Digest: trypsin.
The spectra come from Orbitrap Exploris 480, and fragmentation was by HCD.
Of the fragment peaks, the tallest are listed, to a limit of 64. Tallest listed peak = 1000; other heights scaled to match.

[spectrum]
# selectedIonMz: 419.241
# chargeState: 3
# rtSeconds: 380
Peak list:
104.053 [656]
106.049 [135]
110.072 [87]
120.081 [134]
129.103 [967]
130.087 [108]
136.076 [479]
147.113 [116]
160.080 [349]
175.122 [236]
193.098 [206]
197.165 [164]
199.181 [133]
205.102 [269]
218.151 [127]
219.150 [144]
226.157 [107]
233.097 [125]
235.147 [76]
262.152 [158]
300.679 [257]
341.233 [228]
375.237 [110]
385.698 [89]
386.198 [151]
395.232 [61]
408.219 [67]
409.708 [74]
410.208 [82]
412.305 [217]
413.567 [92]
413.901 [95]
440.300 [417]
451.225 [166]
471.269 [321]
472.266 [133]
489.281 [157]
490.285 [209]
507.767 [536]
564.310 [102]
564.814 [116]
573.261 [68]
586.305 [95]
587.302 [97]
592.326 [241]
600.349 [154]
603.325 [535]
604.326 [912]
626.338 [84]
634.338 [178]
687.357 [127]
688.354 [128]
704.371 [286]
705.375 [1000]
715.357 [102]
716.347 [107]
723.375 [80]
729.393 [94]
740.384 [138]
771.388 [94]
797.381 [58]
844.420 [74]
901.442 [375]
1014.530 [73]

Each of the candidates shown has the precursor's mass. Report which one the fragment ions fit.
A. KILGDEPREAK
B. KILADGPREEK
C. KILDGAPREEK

Answer A: KILGDEPREAK. Matched ions (b and y): 11 for A, 6 for B and 7 for C.

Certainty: almost certain, 99%
Fragment matches: {"y1-H2O": 129.103, "y1-NH3": 130.087, "y1": 147.113, "y2": 218.151, "y5^2": 300.679, "p-NH3^3": 413.567, "p-NH3^3 isotope": 413.901, "y8^2": 451.225, "y9^2": 507.767, "y10^2": 564.310, "y10^2 isotope": 564.814, "y5": 600.349, "y6": 729.393, "y7": 844.420, "y8": 901.442, "y9": 1014.530}